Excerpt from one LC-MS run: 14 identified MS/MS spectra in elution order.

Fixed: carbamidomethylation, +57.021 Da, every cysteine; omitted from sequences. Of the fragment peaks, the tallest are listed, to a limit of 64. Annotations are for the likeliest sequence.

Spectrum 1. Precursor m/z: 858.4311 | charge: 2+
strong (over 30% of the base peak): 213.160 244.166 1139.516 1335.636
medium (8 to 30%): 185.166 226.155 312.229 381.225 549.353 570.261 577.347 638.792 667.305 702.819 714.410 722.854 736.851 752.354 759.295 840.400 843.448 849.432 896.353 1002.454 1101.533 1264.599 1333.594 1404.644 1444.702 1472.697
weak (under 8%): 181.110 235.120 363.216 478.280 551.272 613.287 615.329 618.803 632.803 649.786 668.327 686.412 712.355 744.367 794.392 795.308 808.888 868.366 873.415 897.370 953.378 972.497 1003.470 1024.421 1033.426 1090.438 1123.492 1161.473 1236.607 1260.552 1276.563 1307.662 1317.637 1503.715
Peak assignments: 244.166: y2, 381.225: y3, 615.329: y5, 744.367: y6, 873.415: y7, 1002.454: y8, 1139.516: y9, 570.261: y9(2+), 1276.563: y10, 638.792: y10(2+), 1333.594: y11, 667.305: y11(2+), 1404.644: y12, 702.819: y12(2+), 1503.715: y13, 752.354: y13(2+), 808.888: y14(2+), 213.160: b2, 312.229: b3, 577.347: b6, 714.410: b7, 843.448: b8, 972.497: b9, 1101.533: b10, 551.272: b10(2+), 1264.599: b11, 632.803: b11(2+), 1335.636: b12, 668.327: b12(2+), 1472.697: b13, 736.851: b13(2+), 226.155: y2-18, 363.216: y3-18, 1317.637: b12-18, 185.166: a2, 549.353: a6, 686.412: a7, 1236.607: a11, 1444.702: a13, 849.432: prec-18(2+), 235.120: HP internal
Putative IDs: {"VLVAGHHEEEYAHPK": "99%"}
Theoretical neutral mass: 1714.8427 Da
Backbone bonds with an ion: 13 of 14
Source protein: Putative cuticle protein (BmorCPR105, C0H6U7)
Protein positions: 131-145
Species: Bombyx mori
Order not shown by the fragments: P14-K15

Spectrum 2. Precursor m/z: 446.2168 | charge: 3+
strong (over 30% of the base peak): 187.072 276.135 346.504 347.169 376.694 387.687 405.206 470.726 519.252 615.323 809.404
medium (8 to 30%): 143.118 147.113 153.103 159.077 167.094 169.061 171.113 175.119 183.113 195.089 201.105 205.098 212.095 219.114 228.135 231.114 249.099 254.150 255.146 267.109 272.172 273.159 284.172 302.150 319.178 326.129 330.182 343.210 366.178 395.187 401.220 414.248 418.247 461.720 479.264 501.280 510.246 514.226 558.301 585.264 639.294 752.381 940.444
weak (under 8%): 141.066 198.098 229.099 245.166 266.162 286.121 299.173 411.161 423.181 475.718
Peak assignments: 175.119: y1, 272.172: y2, 343.210: y3, 414.248: y4, 501.280: y5, 558.301: y6, 615.323: y7, 752.381: y8, 376.694: y8(2+), 809.404: y9, 405.206: y9(2+), 940.444: y10, 470.726: y10(2+), 519.252: y11(2+), 346.504: y11(3+), 187.072: b2, 255.146: y2-17, 461.720: y10-18(2+), 169.061: b2-18, 159.077: a2, 143.118: GL-28 internal, 167.094: GH-28 internal, 171.113: GL internal, 195.089: GH internal, 201.105: PM-28 internal, 229.099: PM internal, 286.121: PMG internal, 326.129: MGH internal, 423.181: PMGH internal
Putative IDs: {"EGLPMGHGGSAAPR": "90%"}
Theoretical neutral mass: 1335.6354 Da
Backbone bonds with an ion: 12 of 13
Source protein: Microtubule-associated protein RP/EB family member 1 (693103, A0A8R2DNP2)
Protein positions: 131-144
Species: Bombyx mori
Order not shown by the fragments: E1-G2

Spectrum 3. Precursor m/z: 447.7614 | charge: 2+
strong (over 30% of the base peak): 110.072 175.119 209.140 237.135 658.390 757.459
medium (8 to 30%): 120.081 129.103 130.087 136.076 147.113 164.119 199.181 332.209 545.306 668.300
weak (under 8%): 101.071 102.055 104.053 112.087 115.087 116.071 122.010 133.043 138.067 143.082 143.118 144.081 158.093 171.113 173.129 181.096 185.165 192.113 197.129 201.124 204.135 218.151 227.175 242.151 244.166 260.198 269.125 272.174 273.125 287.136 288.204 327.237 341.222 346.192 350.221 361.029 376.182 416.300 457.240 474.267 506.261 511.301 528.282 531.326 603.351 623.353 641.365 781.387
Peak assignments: 175.119: y1, 474.267: y4, 545.306: y5, 658.390: y6, 757.459: y7, 237.135: b2, 350.221: b3, 158.093: y1-17, 287.136: y2-17, 457.240: y4-17, 528.282: y5-17, 641.365: y6-17, 332.209: b3-18, 209.140: a2, 143.118: GL-28 internal, 171.113: GL internal, 242.151: LAG internal, 341.222: VLAG internal, 102.055: imm. E, 110.072: imm. H, 112.087: imm. R-17
Putative IDs: {"HVLAGLER": "99%"}
Theoretical neutral mass: 893.5083 Da
Backbone bonds with an ion: 5 of 7
Order not shown by the fragments: G5-E7

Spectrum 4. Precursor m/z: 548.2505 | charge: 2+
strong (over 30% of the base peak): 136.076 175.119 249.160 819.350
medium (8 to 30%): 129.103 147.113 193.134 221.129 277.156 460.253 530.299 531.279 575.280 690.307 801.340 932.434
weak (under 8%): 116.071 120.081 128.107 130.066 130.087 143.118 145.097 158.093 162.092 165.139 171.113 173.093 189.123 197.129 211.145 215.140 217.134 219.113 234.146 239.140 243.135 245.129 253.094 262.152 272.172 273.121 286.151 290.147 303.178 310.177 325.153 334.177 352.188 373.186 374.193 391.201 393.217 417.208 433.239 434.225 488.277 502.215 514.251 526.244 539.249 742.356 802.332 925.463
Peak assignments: 175.119: y1, 290.147: y2, 460.253: y4, 575.280: y5, 690.307: y6, 819.350: y7, 932.434: y8, 277.156: b2, 158.093: y1-17, 273.121: y2-17, 801.340: y7-18, 249.160: a2, 539.249: prec-18(2+), 143.118: GL-28 internal, 171.113: GL internal, 215.140: IE-28 internal, 243.135: IE internal, 136.076: imm. Y
Putative IDs: {"YIEDDGLDR": "99%"}
Theoretical neutral mass: 1094.4880 Da
Backbone bonds with an ion: 7 of 8
Source protein: Gelsolin (A0A8R1WGR3)
Protein positions: 693-701
Species: Bombyx mori
Order not shown by the fragments: G6-L7

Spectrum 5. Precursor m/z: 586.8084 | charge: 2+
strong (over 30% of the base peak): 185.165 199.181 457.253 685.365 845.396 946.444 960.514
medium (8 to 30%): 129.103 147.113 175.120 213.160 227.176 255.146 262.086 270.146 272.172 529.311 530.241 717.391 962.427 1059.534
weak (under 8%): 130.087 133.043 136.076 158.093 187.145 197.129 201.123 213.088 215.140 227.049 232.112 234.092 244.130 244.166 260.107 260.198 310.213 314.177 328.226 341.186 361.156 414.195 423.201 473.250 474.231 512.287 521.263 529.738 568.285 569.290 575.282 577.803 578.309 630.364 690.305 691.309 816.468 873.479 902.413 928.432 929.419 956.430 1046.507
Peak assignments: 175.120: y1, 272.172: y2, 457.253: y4, 685.365: y6, 845.396: y7, 423.201: y7(2+), 946.444: y8, 1059.534: y9, 227.176: b2, 328.226: b3, 158.093: y1-17, 255.146: y2-17, 568.285: y5-18, 414.195: y7-18(2+), 928.432: y8-18, 929.419: y8-17, 521.263: y9-18(2+), 310.213: b3-18, 199.181: a2, 577.803: prec-18(2+), 187.145: IT-28 internal, 197.129: IT-18 internal, 215.140: IT internal, 232.112: CV-28 internal, 234.092: TC-28 internal, 260.107: CV internal, 262.086: TC internal, 361.156: TCV internal, 133.043: imm. C(cam)
Putative IDs: {"LITCVEGQPR": "99%"}
Theoretical neutral mass: 1171.6019 Da
Backbone bonds with an ion: 7 of 9
Source protein: Chitin-binding type-2 domain-containing protein (A0A8R2APF1)
Protein positions: 188-197
Species: Bombyx mori
Order not shown by the fragments: V5-E6, G7-Q8
Probably co-isolated: IVSGVSTPGTVR, charge 2, m/z 586.84; its peaks: 213.160: b2, 529.311: y5, 717.391: y7, 873.479: y9, 960.514: y10

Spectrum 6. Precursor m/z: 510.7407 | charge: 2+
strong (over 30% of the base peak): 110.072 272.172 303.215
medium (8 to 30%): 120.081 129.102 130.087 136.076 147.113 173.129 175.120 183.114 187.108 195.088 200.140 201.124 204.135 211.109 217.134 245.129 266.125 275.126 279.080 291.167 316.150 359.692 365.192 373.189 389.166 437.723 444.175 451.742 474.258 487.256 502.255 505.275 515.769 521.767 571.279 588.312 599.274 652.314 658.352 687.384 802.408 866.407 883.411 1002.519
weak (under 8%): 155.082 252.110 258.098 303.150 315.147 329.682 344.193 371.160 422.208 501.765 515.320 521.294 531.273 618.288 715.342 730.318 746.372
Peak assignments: 147.113: y1, 204.135: y2, 291.167: y3, 422.208: y4, 883.411: y8, 195.088: b2, 266.125: b3, 599.274: b5, 730.318: b6, 129.102: y1-18, 130.087: y1-17, 187.108: y2-17, 571.279: a5, 315.147: GAW internal, 110.072: imm. H, 120.081: imm. F
Putative IDs: {"HGAWFMSGK": "99%"}
Theoretical neutral mass: 1019.4647 Da
Backbone bonds with an ion: 7 of 8
Order not shown by the fragments: W4-F5

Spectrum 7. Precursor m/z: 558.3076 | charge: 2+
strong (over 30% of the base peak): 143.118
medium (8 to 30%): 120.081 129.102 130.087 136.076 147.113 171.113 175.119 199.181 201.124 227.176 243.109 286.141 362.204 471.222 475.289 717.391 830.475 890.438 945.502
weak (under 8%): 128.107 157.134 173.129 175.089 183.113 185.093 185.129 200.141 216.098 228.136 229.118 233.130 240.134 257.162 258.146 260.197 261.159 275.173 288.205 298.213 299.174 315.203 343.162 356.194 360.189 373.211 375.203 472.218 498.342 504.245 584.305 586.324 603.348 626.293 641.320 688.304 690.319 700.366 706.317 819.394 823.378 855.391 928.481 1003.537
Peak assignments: 147.113: y1, 275.173: y2, 362.204: y3, 475.289: y4, 603.348: y5, 717.391: y6, 830.475: y7, 945.502: y8, 171.113: b2, 286.141: b3, 129.102: y1-18, 130.087: y1-17, 257.162: y2-18, 586.324: y5-17, 700.366: y6-17, 928.481: y8-17, 143.118: a2, 258.146: a3, 173.129: IS-28 internal, 183.113: IS-18 internal, 200.141: LN-28 internal, 201.124: IS internal, 216.098: SQ internal, 228.136: LN internal, 229.118: ID internal, 243.109: NQ internal, 343.162: DLN internal, 356.194: LNQ internal, 471.222: DLNQ internal
Putative IDs: {"GIDLNQISQK": "99%"}
Theoretical neutral mass: 1114.5982 Da
Backbone bonds with an ion: 8 of 9
Source protein: Nuclear pore protein (101742073, A0A8R1WQE3)
Protein positions: 65-74
Species: Bombyx mori
Order not shown by the fragments: G1-I2

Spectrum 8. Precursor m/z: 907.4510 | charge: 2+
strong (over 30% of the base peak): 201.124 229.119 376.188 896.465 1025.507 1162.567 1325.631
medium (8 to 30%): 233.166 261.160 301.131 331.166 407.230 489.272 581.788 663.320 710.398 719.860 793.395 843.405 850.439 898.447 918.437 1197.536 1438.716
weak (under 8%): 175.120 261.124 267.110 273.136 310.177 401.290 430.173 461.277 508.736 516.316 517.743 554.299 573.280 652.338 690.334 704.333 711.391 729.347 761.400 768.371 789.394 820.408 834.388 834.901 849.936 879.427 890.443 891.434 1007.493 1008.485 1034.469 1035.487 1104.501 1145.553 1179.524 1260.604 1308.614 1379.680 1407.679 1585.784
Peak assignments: 310.177: y2, 407.230: y3, 554.299: y4, 710.398: y5, 896.465: y7, 1025.507: y8, 1162.567: y9, 581.788: y9(2+), 1325.631: y10, 663.320: y10(2+), 1438.716: y11, 719.860: y11(2+), 1585.784: y12, 793.395: y12(2+), 849.936: y13(2+), 229.119: b2, 376.188: b3, 489.272: b4, 652.338: b5, 789.394: b6, 918.437: b7, 1104.501: b9, 1260.604: b10, 1407.679: b11, 704.333: b11(2+), 1007.493: y8-18, 1008.485: y8-17, 573.280: y9-17(2+), 1308.614: y10-17, 201.124: a2, 461.277: a4, 761.400: a6, 890.443: a7, 1379.680: a11, 898.447: prec-18(2+), 233.166: IF-28 internal, 261.124: PY internal, 261.160: IF internal, 267.110: HE internal, 273.136: YH-28 internal, 301.131: YH internal, 430.173: YHE internal, 850.439: y13(2+) 13C
Putative IDs: {"DIFIYHEGERFPYK": "99%"}
Theoretical neutral mass: 1812.8835 Da
Backbone bonds with an ion: 11 of 13
Source protein: Arylphorin (733005, Q1HPP4)
Protein positions: 674-687
Species: Bombyx mori
Order not shown by the fragments: G8-E9, Y13-K14

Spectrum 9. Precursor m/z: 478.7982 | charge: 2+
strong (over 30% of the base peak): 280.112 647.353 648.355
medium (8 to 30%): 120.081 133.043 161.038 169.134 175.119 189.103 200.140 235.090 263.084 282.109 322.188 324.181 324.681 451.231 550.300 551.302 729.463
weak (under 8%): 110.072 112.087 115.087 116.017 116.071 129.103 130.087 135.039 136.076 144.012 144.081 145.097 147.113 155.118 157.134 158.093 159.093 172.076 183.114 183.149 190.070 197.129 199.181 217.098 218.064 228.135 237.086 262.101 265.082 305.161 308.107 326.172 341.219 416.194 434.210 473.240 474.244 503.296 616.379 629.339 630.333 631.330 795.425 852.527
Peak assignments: 175.119: y1, 503.296: y4, 616.379: y5, 729.463: y6, 228.135: b2, 341.219: b3, 158.093: y1-17, 200.140: a2, 112.087: imm. R-17
Putative IDs: {"NLLLSLQR": "90%"}
Theoretical neutral mass: 955.5815 Da
Backbone bonds with an ion: 4 of 7
Source protein: GATOR complex protein MIOS (A0A8R2QTC1)
Protein positions: 276-283
Species: Bombyx mori
Order not shown by the fragments: N1-L2, S5-Q7

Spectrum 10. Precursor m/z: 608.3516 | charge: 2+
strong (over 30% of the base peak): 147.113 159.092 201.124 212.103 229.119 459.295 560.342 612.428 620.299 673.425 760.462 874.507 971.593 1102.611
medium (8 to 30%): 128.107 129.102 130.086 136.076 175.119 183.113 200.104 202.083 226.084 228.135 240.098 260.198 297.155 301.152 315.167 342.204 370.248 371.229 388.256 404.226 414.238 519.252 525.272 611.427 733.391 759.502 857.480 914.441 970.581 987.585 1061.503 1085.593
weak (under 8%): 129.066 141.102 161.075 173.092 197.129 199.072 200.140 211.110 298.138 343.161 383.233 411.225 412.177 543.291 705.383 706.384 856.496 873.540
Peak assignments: 147.113: y1, 260.198: y2, 388.256: y3, 459.295: y4, 560.342: y5, 673.425: y6, 760.462: y7, 874.507: y8, 987.585: y9, 1102.611: y10, 229.119: b2, 342.204: b3, 129.102: y1-18, 130.086: y1-17, 370.248: y3-18, 371.229: y3-17, 856.496: y8-18, 857.480: y8-17, 1085.593: y10-17, 543.291: y10-17(2+), 211.110: b2-18, 525.272: b5-18, 201.124: a2, 173.092: TA internal, 200.104: AQ internal, 200.140: LN-28 internal, 202.083: NS internal, 228.135: LN internal, 297.155: LNS-18 internal, 301.152: TAQ internal, 315.167: LNS internal, 343.161: DLN internal, 414.238: ITAQ internal
Putative IDs: {"IDLNSITAQLK": "99%"}
Theoretical neutral mass: 1214.6871 Da
Backbone bonds with an ion: 10 of 10
Order not shown by the fragments: none
Probably co-isolated: GMWEEAEQQLTDAASR, charge 3, m/z 607.94; its peaks: 175.119: y1, 404.226: y4, 519.252: y5, 620.299: y6, 733.391: y7

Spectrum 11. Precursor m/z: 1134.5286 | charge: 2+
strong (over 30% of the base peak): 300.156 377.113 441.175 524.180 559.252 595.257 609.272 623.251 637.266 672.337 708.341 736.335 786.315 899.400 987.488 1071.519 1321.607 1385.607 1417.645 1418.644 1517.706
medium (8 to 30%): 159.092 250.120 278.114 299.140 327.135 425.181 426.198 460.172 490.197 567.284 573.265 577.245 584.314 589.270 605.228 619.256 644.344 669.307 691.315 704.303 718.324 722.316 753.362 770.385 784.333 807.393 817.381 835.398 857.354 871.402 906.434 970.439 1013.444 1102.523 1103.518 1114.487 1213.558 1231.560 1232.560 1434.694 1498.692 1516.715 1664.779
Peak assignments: 669.307: y5, 784.333: y6, 1013.444: y8, 1114.487: y9, 1213.558: y10, 1385.607: y12, 1498.692: y13, 300.156: b3, 770.385: b7, 1321.607: y12-64, 1434.694: y13-64, 567.284: b6-17, 753.362: b7-17, 159.092: imm. W
Putative IDs: {"ADILGNWIGDVTTQDNM[+15.9949]NFK": "90%"}
Theoretical neutral mass: 2267.0528 Da
Backbone bonds with an ion: 8 of 19
Order not shown by the fragments: A1-I3, L4-W7, G9-D10, T13-Q14, N16-K20

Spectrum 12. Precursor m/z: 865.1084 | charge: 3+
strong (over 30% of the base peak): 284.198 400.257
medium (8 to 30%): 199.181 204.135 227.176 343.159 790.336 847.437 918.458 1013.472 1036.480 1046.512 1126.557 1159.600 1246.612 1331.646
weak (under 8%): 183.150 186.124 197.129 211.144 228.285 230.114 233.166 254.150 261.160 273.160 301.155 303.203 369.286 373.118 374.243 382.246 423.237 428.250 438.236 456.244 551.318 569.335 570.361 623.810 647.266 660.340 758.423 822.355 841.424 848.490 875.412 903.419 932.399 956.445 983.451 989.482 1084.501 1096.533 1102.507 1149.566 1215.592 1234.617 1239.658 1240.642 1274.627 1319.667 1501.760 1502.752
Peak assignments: 822.355: y6, 1036.480: y8, 1149.566: y9, 1246.612: y10, 623.810: y10(2+), 261.160: b2, 374.243: b3, 1234.617: b11, 1046.512: b9-17, 1159.600: b10-18, 1215.592: b21-17(2+), 233.166: a2
Putative IDs: {"IFLAPKYDDNGIPLTLEDNWMK": "90%"}
Theoretical neutral mass: 2592.2934 Da
Backbone bonds with an ion: 7 of 21
Source protein: Arylphorin (733005, Q1HPP4)
Protein positions: 528-549
Species: Bombyx mori
Order not shown by the fragments: I1-F2, A4-G11, T15-L16, E17-K22
Probably co-isolated: ILGLGDLGACGMGIPVGK, charge 2, m/z 864.47; its peaks: 204.135: y2, 227.176: b2, 284.198: b3, 303.203: y3, 400.257: y4, 569.335: b6, 570.361: y6, 758.423: y8, 918.458: y9, 1274.627: y13, 1331.646: y14, 1501.760: y16

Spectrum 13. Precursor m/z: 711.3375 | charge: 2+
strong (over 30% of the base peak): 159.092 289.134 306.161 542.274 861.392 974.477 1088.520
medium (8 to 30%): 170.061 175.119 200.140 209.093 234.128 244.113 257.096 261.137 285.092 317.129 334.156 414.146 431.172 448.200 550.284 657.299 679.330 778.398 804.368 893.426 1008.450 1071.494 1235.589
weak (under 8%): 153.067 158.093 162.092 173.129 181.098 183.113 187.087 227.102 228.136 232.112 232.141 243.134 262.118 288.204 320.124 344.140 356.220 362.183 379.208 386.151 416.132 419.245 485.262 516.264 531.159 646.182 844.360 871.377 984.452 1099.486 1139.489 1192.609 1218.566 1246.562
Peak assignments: 175.119: y1, 232.141: y2, 379.208: y3, 542.274: y4, 657.299: y5, 804.368: y6, 861.392: y7, 974.477: y8, 1088.520: y9, 1235.589: y10, 334.156: b2, 448.200: b3, 158.093: y1-17, 362.183: y3-17, 844.360: y7-17, 1071.494: y9-17, 1218.566: y10-17, 431.172: b3-17, 306.161: a2, 200.140: NI-28 internal, 228.136: NI internal, 262.118: FN internal, 320.124: GFD internal, 159.092: imm. W
Putative IDs: {"WFNIGFDYFGR": "99%"}
Theoretical neutral mass: 1420.6564 Da
Backbone bonds with an ion: 10 of 10
Order not shown by the fragments: none

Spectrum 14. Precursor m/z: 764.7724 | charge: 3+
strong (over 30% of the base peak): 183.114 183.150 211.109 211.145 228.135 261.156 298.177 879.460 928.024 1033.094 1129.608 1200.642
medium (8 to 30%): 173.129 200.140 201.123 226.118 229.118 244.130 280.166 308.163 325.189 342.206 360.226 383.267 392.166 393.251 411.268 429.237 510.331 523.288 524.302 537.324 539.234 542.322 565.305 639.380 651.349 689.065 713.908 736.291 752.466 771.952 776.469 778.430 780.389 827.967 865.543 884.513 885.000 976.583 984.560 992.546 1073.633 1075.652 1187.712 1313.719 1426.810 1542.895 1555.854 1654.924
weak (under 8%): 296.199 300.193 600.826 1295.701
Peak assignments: 261.156: y2, 360.226: y3, 523.288: y4, 651.349: y5, 780.389: y6, 879.460: y7, 992.546: y8, 1129.608: y9, 565.305: y9(2+), 1200.642: y10, 600.826: y10(2+), 1313.719: y11, 1426.810: y12, 713.908: y12(2+), 1555.854: y13, 778.430: y13(2+), 1654.924: y14, 827.967: y14(2+), 884.513: y15(2+), 928.024: y16(2+), 984.560: y17(2+), 1033.094: y18(2+), 689.065: y18(3+), 228.135: b2, 325.189: b3, 244.130: y2-17, 211.109: b2-17, 308.163: b3-17, 1075.652: b10-17, 200.140: a2, 173.129: LS-28 internal, 183.114: LS-18 internal, 183.150: PL-28 internal, 201.123: LS internal, 211.145: PL internal, 229.118: VE internal, 280.166: PLS-18 internal, 298.177: PLS internal, 300.193: SLV internal, 342.206: LVE internal, 429.237: SLVE internal, 510.331: PLSLV internal
Putative IDs: {"INPLSLVEIIAHIVEQYVNK": "99%"}
Theoretical neutral mass: 2291.2889 Da
Backbone bonds with an ion: 17 of 19
Source protein: 26S proteasome non-ATPase regulatory subunit 13 (693113, Q2F5J1)
Protein positions: 78-97
Species: Bombyx mori
Order not shown by the fragments: I1-N2, N19-K20

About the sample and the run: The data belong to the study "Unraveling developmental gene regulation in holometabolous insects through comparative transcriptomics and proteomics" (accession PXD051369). The sample derives from Bombyx mori. Experimental condition: material: whole animal; time: pupa, day 3 post-pupation; stage: pupa. The sample was digested using trypsin. Fragment spectra were generated by HCD and measured on Orbitrap Exploris 480.